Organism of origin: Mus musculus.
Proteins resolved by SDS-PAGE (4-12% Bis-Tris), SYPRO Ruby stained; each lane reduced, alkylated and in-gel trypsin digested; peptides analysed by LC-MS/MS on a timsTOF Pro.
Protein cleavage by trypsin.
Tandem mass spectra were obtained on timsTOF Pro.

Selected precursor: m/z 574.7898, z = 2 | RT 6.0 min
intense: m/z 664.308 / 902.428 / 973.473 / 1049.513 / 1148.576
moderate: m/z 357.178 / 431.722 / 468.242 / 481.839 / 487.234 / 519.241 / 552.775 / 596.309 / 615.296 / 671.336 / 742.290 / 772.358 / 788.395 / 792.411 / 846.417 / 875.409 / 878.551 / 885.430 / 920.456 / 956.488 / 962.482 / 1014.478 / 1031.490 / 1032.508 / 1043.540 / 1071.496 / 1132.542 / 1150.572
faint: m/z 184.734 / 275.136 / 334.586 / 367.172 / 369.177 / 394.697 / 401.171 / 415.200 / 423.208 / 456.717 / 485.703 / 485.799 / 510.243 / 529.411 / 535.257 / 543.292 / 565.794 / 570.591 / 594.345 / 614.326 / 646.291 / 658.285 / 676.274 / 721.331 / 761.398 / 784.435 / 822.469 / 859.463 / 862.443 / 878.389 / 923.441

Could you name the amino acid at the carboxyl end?
K, that is, lysine.

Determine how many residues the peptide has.
Its length is 9 residues.

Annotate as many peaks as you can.
535.26 y4; 664.31 y5 +E; 792.41 y6 +K; 920.46 y7 +Q; 1049.51 y8 +E; 357.18 b3 +VEQ; 614.33 b5 +KE; 646.29 y5-H2O; 902.43 y7-H2O; 1031.49 y8-H2O; 468.24 b4-NH3; 596.31 b5-H2O; 565.79 parent-H2O(2+); 1148.58 parent

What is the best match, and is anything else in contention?
VEQKEEC(+57.02)VK (near certain)

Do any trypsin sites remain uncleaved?
The count is 1, after K4.